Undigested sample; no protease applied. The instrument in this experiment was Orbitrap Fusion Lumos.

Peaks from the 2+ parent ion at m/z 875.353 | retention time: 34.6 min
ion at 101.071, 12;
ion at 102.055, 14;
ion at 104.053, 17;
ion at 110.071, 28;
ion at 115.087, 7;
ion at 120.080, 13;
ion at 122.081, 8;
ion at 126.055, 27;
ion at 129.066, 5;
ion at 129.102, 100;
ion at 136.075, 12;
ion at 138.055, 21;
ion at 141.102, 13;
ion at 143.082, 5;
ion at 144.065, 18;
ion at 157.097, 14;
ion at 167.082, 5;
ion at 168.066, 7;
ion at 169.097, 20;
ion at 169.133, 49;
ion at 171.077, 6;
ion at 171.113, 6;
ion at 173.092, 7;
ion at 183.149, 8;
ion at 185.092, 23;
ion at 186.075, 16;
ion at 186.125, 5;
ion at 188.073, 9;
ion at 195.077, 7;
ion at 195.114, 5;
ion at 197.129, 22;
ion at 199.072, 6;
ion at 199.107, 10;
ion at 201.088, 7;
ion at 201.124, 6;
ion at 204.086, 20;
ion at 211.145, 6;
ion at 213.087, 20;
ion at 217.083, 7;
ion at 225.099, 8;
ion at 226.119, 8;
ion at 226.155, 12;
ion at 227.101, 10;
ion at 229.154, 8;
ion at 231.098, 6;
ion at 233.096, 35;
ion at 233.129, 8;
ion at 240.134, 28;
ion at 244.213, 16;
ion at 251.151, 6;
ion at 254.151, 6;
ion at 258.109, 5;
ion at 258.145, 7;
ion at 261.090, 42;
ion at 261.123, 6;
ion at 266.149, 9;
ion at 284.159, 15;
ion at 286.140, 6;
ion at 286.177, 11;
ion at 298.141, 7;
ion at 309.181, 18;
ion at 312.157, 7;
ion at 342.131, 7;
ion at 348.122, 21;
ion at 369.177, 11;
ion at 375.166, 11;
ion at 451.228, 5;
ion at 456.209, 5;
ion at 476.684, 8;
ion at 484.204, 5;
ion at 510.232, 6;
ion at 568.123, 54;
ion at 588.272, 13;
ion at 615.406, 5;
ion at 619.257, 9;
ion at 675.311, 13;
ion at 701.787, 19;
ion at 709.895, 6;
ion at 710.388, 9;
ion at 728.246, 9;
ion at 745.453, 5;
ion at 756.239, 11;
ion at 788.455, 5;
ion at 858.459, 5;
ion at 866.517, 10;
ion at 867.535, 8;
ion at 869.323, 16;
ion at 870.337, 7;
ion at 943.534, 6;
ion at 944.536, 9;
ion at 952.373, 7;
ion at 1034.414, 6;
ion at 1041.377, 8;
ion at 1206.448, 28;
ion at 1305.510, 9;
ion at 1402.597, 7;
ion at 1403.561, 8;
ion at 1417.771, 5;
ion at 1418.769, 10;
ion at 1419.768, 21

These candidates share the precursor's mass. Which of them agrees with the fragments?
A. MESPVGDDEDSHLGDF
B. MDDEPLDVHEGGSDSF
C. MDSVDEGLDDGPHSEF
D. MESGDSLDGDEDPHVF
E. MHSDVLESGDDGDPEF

The answer is A.

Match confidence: very strong, 99%
Assigned peaks:
y4+: 451.23
y5+: 588.27
y6+: 675.31
y9+: 1034.41
y11+: 1206.45
y12+: 1305.51
y13+: 1402.60
y13++: 701.79
b2+: 261.09
b3+: 348.12
a2+: 233.10
imm. E: 102.06
imm. M: 104.05
imm. H: 110.07
imm. F: 120.08